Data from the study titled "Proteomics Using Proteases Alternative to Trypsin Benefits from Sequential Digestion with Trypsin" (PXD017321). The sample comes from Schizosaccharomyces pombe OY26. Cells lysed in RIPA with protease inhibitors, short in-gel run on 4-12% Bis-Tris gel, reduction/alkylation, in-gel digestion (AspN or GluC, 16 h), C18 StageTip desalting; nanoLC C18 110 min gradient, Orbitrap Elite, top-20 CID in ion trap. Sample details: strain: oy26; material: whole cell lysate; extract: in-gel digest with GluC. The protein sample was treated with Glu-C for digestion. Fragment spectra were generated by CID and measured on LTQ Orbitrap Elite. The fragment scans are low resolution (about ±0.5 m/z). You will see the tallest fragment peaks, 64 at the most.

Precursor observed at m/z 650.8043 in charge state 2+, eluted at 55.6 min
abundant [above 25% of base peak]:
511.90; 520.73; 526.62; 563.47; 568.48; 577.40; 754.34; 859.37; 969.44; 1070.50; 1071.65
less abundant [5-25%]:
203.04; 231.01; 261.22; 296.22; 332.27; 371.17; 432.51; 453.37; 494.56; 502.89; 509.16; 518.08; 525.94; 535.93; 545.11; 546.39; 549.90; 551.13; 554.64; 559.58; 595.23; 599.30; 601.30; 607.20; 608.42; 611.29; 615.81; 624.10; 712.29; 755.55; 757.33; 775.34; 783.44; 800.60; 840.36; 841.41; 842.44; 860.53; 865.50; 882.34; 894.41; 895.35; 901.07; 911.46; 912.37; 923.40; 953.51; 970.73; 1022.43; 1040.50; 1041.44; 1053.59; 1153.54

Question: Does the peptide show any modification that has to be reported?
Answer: No, there is none to report.

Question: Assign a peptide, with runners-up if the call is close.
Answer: TETSQDIHQLE, 99%

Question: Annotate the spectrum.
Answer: 1070.50 y9 | 577.40 b10(2+) | 520.73 b9(2+) | 754.34 y6 | 1071.65 y9 M+1 | 969.44 y8 | 1040.50 b9 | 231.01 b2 | 535.93 y9(2+) | 1153.54 b10 | 757.33 b7-H2O | 882.34 y7 | 1041.44 b9 M+1 | 912.37 b8 | 261.22 y2 | 203.04 a2 | 895.35 b8-NH3 | 894.41 b8-H2O | 775.34 b7 | 332.27 b3 | 1022.43 b9-H2O | 371.17 y3-H2O

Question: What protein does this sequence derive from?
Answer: Uncharacterized RNA-binding protein C25G10.01 (SPAC25G10.01, Q10422), residues 28 to 38.

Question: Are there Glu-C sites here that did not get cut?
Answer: 1 found, after E2.

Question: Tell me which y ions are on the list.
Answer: y2, y6, y7, y8 and y9.